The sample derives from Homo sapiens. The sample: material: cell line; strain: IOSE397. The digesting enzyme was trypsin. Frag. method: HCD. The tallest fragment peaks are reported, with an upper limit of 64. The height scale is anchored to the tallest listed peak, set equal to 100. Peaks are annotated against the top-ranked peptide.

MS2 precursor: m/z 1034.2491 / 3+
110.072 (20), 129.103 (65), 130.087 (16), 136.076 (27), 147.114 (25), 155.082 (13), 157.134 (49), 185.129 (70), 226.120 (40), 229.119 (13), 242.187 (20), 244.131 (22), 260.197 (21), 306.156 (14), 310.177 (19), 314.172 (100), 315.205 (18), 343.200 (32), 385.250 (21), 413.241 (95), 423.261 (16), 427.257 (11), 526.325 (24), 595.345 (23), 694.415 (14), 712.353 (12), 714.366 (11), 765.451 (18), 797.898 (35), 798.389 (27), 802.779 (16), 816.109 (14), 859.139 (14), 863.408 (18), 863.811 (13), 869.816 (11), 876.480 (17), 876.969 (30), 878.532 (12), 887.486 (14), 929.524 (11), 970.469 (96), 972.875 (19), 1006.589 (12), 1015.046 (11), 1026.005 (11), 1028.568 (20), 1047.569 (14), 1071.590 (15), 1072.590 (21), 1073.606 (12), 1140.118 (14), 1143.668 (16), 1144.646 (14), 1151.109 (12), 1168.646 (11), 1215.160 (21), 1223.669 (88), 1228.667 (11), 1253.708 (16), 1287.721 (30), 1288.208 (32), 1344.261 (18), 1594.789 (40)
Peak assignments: 147.114: y1+; 260.197: y2+; 423.261: y3+; 595.345: y5+; 694.415: y6+; 765.451: y7+; 878.532: y8+; 1006.589: y9+; 1143.668: y10+; 1223.669: y21++; 1287.721: y22++; 1344.261: y23++; 929.524: y24+++; 185.129: b2+; 314.172: b3+; 413.241: b4+; 526.325: b5+; 1047.569: b18++; 129.103: y1-H2O+; 130.087: y1-NH3+; 242.187: y2-H2O+; 1253.708: y11-H2O+; 1215.160: y21-NH3++; 157.134: a2+; 229.119: internal EV; 306.156: internal PAH; 343.200: internal AVTA; 110.072: H immonium; 136.076: Y immonium
Plausible peptides: {"ALEVIKPAHILQEKEEQHQLAVTAYLK picked at isotope +1": "85%", "anything else": "15%"}
Formula: C141H231N37O41 | Bonds covered: 14 of 26 | Taxon: Homo sapiens | Neutral mass: 3099.725 Da (M+1 peak) | Order not fixed by the main ion series: A1-L2, P7-Q17, T23-A24